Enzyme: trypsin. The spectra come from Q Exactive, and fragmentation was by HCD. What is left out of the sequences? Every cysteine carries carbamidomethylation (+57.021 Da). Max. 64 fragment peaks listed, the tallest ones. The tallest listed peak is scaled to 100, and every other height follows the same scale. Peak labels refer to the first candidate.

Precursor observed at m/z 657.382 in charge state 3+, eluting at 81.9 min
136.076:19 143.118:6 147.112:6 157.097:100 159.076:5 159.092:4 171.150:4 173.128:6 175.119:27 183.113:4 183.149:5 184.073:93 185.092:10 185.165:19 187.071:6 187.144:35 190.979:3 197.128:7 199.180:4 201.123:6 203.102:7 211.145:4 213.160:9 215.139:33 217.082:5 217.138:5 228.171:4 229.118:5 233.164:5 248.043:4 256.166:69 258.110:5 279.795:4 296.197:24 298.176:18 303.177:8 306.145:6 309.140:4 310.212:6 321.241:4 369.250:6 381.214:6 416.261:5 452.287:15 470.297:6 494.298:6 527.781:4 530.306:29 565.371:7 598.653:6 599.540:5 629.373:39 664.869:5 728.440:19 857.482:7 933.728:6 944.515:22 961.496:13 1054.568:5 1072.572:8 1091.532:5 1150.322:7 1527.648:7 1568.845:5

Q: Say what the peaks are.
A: {"175.12": "y1", "303.18": "y2", "416.26": "y3", "530.31": "y4", "629.37": "y5", "728.44": "y6", "857.48": "y7", "944.52": "y8", "1072.57": "y9", "157.10": "b1", "256.17": "b2", "369.25": "b3", "470.30": "b4", "1054.57": "y9-H2O", "527.78": "y9-H2O^2", "452.29": "b4-H2O", "565.37": "b5-H2O", "228.17": "a2", "185.09": "TT-H2O internal", "185.17": "VL-CO internal", "187.14": "LT-CO internal", "197.13": "LT-H2O internal", "201.12": "EV-CO internal", "203.10": "TT internal", "213.16": "VL internal", "215.14": "LT internal", "217.08": "SE internal", "229.12": "EV internal"}

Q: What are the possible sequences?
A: [+43.0058]-LVLTITTLQSEVVNLQR (90%)